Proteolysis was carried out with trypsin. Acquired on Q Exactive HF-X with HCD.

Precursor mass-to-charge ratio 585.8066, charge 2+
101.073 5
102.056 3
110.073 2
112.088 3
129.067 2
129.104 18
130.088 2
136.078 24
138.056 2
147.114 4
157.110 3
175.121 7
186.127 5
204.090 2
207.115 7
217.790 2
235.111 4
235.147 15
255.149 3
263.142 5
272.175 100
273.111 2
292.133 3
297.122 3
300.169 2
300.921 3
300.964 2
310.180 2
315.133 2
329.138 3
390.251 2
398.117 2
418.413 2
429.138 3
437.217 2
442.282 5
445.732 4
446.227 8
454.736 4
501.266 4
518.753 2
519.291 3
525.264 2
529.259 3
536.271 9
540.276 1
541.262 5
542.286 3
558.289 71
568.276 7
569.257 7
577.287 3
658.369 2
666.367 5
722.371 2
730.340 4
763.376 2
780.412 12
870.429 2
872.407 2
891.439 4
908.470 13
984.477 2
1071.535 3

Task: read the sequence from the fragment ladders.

The precursor, m/z 585.8066 with charge state 2+, has neutral mass 1169.599 Da.

We read the y series from the C-terminus, starting from water plus a proton (19.018):
y1 175.121: +156.103 = R
y3 390.251: +215.130 = a gap consistent with K + S
y4 519.291: +129.040 = E
y5 666.367: +147.076 = F
y6 780.412: +114.045 = N
y7 908.470: +128.058 = Q
y8 1071.535: +163.065 = Y
MH+ minus the last y ion: 99.07 = V

These singly charged ions give only part of the sequence: VYQNFE[215.130]R.

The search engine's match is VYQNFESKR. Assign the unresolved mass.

215.130 = SK (calculated 215.127)
Whole peptide: calculated 1169.583 Da, measured 1169.599.

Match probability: 99%
Fragment annotation:
mz,ion
101.073,immonium Q
102.056,immonium E
112.088,immonium R-NH3
136.078,immonium Y
157.110,y1-H2O
175.121,y1
235.147,a2
263.142,b2
390.251,y3
445.732,y7-H2O^2
446.227,y7-NH3^2
454.736,y7^2
519.291,y4
536.271,y8^2
577.287,prec-NH3^2
666.367,y5
763.376,y6-NH3
780.412,y6
891.439,y7-NH3
908.470,y7
1071.535,y8